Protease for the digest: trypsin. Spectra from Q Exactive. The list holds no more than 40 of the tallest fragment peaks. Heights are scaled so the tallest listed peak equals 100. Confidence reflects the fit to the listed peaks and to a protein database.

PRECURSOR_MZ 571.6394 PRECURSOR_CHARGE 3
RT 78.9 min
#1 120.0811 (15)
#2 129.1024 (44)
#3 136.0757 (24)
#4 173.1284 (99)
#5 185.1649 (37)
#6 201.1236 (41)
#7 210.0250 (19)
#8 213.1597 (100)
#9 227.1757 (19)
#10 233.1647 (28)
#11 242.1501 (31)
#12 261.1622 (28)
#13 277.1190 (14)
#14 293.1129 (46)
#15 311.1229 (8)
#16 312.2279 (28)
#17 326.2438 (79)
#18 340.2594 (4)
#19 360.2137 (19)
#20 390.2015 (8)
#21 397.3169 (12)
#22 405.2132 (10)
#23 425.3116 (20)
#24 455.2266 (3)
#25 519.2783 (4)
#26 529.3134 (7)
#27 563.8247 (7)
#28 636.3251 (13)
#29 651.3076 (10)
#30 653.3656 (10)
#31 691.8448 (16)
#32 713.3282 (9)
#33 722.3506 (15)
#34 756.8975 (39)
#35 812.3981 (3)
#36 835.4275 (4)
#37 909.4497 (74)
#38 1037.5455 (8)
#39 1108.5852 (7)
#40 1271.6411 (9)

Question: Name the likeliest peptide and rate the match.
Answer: TVLQYAKPVTSC(cam)FAK (0.99)

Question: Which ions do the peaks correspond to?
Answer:
713.33: y6
812.40: y7
909.45: y8
455.23: y8²⁺
1037.55: y9
519.28: y9²⁺
1108.59: y10
1271.64: y11
636.33: y11²⁺
756.90: y13²⁺
201.12: b2
129.10: y1-H2O
691.84: y12-NH3²⁺
173.13: a2
405.21: internal LQY
120.08: F immonium
136.08: Y immonium

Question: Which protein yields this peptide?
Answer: DUF19 domain-containing protein (CELE_Y57G11B.5, O18224), residues 153 to 167.

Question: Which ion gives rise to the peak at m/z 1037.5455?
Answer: Peak at m/z 1037.5455, assigned y9: the last 9 residues (KPVTSCFAK), charge 1+.

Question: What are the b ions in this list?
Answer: b2.

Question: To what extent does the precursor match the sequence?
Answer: The deviation from the calculated m/z of 571.6395 is -0.2 ppm.